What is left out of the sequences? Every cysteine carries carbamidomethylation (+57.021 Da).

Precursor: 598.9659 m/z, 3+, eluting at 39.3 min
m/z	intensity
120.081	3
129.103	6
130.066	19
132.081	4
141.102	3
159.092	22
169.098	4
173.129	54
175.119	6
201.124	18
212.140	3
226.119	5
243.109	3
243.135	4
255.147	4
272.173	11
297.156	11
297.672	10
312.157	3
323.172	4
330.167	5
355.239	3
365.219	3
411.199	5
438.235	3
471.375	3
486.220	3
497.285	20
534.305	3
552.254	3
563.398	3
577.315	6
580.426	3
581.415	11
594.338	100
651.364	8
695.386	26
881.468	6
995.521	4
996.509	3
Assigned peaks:
y1: 175.119
y2: 272.173
y4: 497.285
y5: 594.338
y5^2: 297.672
y6: 695.386
y7: 881.468
b2: 201.124
b3: 330.167
y2-NH3: 255.147
y5-NH3: 577.315
b3-H2O: 312.157
b5-H2O: 486.220
a2: 173.129
internal-PA-CO: 141.102
internal-PA: 169.098
internal-PQ: 226.119
internal-QN: 243.109
internal-LE: 243.135
internal-PAQ: 297.156
internal-PPQ: 323.172
internal-PAQN: 411.199
imm. W: 159.092
Peptide call: SLESSPAQNWTPPQPR
Certainty: very high, 99%
Could also be: -
Modifications: none
Theoretical neutral mass: 1793.8697 Da
Precursor error: +3.5 ppm
Cleavages seen: 8 of 15
Order not fixed by the main ion series: S1-L2, S4-N9, P13-Q14

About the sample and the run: Origin (species): Homo sapiens. The method of fragmentation was HCD.